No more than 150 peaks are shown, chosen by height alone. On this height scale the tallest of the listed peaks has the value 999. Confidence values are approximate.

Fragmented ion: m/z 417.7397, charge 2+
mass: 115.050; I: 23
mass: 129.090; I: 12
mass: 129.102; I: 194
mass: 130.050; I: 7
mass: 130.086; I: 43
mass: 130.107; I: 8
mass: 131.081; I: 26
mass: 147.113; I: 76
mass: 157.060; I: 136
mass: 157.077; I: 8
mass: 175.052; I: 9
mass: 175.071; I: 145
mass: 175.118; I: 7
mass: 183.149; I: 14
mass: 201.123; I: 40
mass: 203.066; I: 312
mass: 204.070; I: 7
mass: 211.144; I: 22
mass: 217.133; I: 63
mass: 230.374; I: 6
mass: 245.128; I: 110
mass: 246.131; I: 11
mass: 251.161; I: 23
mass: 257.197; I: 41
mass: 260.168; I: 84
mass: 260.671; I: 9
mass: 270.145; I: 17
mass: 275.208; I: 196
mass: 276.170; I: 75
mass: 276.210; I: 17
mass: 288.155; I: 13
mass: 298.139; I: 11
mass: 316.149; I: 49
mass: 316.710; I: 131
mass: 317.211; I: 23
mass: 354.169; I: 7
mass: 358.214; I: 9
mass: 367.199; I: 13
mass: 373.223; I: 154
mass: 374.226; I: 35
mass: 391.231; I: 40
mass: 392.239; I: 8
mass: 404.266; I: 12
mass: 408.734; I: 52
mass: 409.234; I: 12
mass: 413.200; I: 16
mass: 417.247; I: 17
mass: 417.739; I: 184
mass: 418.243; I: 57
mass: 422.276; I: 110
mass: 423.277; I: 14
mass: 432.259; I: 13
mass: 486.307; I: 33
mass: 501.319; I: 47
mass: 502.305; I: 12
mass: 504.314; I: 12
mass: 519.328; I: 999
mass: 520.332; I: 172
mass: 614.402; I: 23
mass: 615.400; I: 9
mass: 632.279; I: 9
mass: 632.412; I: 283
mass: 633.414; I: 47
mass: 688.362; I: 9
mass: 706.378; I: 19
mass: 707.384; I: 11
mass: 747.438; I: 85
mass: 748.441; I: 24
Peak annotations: 147.113 [y1 +K]; 275.208 [y2 +K]; 422.276 [y3 +F]; 519.328 [y4 +P]; 260.168 [y4^2]; 632.412 [y5 +L]; 316.710 [y5^2]; 747.438 [y6 +D]; 203.066 [b2 +SD]; 316.149 [b3 +L]; 413.200 [b4 +P]; 688.362 [b6 +FK]; 129.102 [y1-H2O]; 130.086 [y1-NH3]; 257.197 [y2-H2O]; 404.266 [y3-H2O]; 501.319 [y4-H2O]; 502.305 [y4-NH3]; 298.139 [b3-H2O]; 175.071 [a2]; 288.155 [a3]; 408.734 [parent-H2O^2]; 417.739 [parent^2]; 183.149 [int(LP-CO)]; 211.144 [int(LP)]; 217.133 [int(PF-CO)]; 245.128 [int(PF)]; 276.170 [int(FK)]; 358.214 [int(LPF)]; 373.223 [int(PFK)]; 486.307 [int(LPFK)]; 130.107 [y1-H2O 13C]; 204.070 [b2 13C]; 246.131 [int(PF) 13C]; 260.671 [y4^2 13C]; 276.210 [y2 13C]; 317.211 [y5^2 13C]; 374.226 [int(PFK) 13C]; 409.234 [parent-H2O^2 13C]; 418.243 [parent^2 13C]; 423.277 [y3 13C]; 520.332 [y4 13C]; 633.414 [y5 13C]; 748.441 [y6 13C]
Proposed sequence: SDLPFKK (0.99)
Formula: C39H63N9O11
Calculated monoisotopic mass: 833.4647 Da
Precursor mass error: +0.2 ppm
Bond coverage: 6 of 6
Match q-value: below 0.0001
Organism: Akkermansia muciniphila
Precursor neutral mass: 833.465 Da
Residues the ladder does not order: none

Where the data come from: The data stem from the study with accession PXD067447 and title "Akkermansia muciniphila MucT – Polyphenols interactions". The sample derives from Akkermansia muciniphila ATCC BAA-835. Recorded for this sample: strain: MucT (ATCC BAA-835); material: cells; medium: basal medium; treatment: vehicle control; time: 21 h. Digestion enzyme: trypsin. Precursors were fragmented using HCD; instrument: Orbitrap Exploris 480.